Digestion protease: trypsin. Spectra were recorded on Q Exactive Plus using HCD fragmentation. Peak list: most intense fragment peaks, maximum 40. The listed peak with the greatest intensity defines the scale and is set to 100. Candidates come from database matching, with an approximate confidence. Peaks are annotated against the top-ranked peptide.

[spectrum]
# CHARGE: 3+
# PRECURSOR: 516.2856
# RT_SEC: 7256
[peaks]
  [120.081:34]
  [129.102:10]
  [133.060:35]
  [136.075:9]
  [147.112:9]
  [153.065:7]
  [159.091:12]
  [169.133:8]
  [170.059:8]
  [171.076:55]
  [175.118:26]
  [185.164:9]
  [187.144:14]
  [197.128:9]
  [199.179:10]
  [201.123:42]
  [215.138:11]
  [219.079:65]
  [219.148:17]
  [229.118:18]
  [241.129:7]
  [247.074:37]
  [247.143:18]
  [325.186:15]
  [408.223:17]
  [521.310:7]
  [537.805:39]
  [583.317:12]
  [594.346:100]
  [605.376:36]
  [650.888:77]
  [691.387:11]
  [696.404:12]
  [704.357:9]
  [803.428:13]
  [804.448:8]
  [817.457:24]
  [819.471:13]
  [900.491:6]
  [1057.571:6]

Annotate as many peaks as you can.
175.118 -> y1 +R, 605.376 -> y5, 817.457 -> y7 +PD, 537.805 -> y9^2 +TR, 594.346 -> y10^2 +I, 650.888 -> y11^2 +I, 247.074 -> b2 +DM, 1057.571 -> y9-NH3, 219.079 -> a2, 187.144 -> internal-IT-CO, 197.128 -> internal-IT-H2O, 201.123 -> internal-DI-CO, 215.138 -> internal-IT, 229.118 -> internal-DI, 120.081 -> imm F

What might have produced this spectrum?
1. DMIITRPDIGFLR (prob. 99%)

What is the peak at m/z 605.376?
The peak at m/z 605.376 is y5: the last 5 residues (IGFLR), charge 1+.

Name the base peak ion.
The signal at m/z 594.346 corresponds to y10^2, namely the last 10 residues (ITRPDIGFLR), charge 2+.